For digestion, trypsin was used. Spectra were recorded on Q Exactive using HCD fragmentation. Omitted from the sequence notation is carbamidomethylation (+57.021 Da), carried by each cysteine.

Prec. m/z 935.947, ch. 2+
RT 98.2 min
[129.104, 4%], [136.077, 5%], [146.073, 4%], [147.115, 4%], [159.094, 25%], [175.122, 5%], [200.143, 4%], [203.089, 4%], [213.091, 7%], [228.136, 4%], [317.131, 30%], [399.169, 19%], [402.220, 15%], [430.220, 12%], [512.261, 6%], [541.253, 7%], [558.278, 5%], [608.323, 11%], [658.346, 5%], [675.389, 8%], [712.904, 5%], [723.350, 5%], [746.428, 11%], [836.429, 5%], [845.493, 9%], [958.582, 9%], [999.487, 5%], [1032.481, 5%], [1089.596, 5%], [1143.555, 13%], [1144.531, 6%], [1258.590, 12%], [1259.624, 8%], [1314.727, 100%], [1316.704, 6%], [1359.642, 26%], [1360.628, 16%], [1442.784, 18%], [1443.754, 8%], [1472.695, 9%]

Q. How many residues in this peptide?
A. Length: 17 residues.

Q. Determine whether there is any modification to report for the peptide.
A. No reportable modification.

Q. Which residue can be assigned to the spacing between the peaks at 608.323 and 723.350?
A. It works out to 115.027, which fits aspartate (D) (residue mass 115.027).

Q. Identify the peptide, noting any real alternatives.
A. DPWLTDGSYLDGTGFAR, very strong, 99%

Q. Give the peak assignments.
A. imm(Y) at 136.08, imm(W) at 159.09, y1+ at 175.12, b2+ at 213.09, b3+ at 399.17, b4+ at 512.26, y6+ at 608.32, y7+ at 723.35, y8+ at 836.43, y9+ at 999.49, y11+ at 1143.56, y12+ at 1258.59, y13+ at 1359.64, y14+ at 1472.70

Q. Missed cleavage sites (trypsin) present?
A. No, none.

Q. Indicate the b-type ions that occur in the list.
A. b2, b3 and b4.

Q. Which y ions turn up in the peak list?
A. y1, y6, y7, y8, y9, y11, y12, y13 and y14.

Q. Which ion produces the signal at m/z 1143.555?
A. The signal at m/z 1143.555 corresponds to y11+, namely the last 11 residues (GSYLDGTGFAR), charge 1+.